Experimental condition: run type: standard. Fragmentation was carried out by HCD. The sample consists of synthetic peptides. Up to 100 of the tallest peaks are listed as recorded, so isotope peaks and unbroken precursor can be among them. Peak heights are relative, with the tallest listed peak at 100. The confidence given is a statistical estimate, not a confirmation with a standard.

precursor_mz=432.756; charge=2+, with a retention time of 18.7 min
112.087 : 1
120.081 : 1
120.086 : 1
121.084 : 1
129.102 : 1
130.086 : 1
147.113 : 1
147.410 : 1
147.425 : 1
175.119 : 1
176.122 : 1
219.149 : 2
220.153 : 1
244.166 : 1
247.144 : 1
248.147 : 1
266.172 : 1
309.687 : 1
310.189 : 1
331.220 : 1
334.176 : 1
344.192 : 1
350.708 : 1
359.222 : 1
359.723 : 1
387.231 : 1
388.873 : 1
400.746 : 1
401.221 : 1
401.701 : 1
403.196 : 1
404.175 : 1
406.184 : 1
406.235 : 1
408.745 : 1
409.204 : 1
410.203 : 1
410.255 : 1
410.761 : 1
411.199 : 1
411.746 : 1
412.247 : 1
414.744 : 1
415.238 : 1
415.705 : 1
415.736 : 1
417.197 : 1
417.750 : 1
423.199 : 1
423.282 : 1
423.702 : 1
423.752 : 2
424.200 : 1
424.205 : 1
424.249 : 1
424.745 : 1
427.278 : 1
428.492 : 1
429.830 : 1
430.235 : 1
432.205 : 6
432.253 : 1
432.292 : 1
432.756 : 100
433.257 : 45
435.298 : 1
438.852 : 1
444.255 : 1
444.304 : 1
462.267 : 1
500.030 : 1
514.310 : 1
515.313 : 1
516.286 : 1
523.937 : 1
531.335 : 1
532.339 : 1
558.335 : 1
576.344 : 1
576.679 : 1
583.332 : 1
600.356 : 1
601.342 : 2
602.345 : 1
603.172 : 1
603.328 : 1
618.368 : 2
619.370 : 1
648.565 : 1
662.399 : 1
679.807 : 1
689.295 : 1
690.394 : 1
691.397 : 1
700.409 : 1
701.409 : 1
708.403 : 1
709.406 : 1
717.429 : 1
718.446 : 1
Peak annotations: 112.087 imm R-17, 120.081 imm F, 121.084 imm F+i, 175.119 y1, 176.122 y1+i, 219.149 a2, 220.153 a2+i, 247.144 b2, 248.147 b2+i, 266.172 y4^2, 309.687 y5^2, 310.189 y5^2+i, 331.220 y2, 334.176 b3, 350.708 y6-17^2, 359.222 y6^2, 359.723 y6^2+i, 403.196 b4-18, 423.752 p-18^2, 424.249 p-18^2+i, 427.278 y3-17, 432.756 p^2, 433.257 p^2+i, 444.255 internal-SSLR, 444.304 y3, 514.310 y4-17, 515.313 y4-17+i, 516.286 b5-18, 531.335 y4, 532.339 y4+i, 600.356 y5-18, 601.342 y5-17, 602.345 y5-17+i, 618.368 y5, 619.370 y5+i, 662.399 a6, 690.394 b6, 691.397 b6+i, 700.409 y6-17, 701.409 y6-17+i
Top hit: FVSSLRR - confident, 99%
Modifications: none | Chemical formula: C38H65N13O10 | Calculated monoisotopic mass: 863.4977 Da | Bonds covered: 6 of 6